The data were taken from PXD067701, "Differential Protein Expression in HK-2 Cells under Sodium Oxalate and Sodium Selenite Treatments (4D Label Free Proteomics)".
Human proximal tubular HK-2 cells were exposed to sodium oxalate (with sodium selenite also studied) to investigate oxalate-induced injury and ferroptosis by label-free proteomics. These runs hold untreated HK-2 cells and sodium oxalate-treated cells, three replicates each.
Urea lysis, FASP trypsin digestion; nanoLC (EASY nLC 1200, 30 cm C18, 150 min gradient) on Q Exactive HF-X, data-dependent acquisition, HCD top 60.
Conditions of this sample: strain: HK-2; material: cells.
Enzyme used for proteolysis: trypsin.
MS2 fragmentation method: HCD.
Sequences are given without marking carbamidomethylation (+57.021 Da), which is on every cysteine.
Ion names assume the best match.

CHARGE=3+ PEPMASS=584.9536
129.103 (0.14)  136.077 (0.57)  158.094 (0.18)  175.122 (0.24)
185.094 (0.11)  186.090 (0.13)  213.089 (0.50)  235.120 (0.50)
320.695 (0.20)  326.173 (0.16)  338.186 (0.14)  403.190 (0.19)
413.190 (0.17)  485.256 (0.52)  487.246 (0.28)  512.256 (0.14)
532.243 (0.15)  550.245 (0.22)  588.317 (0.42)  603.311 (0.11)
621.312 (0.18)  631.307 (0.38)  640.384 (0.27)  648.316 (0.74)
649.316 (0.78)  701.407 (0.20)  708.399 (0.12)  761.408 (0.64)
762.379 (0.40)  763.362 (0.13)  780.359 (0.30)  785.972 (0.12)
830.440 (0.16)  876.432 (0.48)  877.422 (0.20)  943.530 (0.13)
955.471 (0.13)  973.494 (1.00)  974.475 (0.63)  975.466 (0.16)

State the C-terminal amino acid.
Arginine, symbol R.

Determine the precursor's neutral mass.
Subtract 1.00728 from the m/z and multiply the result by 3: 1751.839 Da.

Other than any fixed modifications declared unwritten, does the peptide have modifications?
No, nothing to report.

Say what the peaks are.
175.12	y1 +R
338.19	y2 +Y
485.26	y3 +F
648.32	y4 +Y
761.41	y5 +L
876.43	y6 +D
973.49	y7 +P
487.25	y7^2
235.12	b2 +HP
550.25	b4 +WE
649.32	b5 +V
780.36	b6 +M
877.42	b7 +P
158.09	y1-NH3
955.47	y7-H2O
403.19	b3-H2O
532.24	b4-H2O
631.31	b5-H2O
185.09	PD-CO internal
213.09	PD internal
326.17	PDL internal
512.26	PWEV internal
136.08	imm. Y

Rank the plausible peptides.
1. HPWEVMPDLYFYR (99%)

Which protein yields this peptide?
Small ribosomal subunit protein uS2B (RPSA2, A0A8I5KQE6), residues 193 to 205 (other genes whose proteins hold it: 1).

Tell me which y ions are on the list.
y1, y2, y3, y4, y5, y6 and y7.

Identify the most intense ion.
The annotation at m/z 973.494 is y7, which stands for the last 7 residues (PDLYFYR), charge 1+.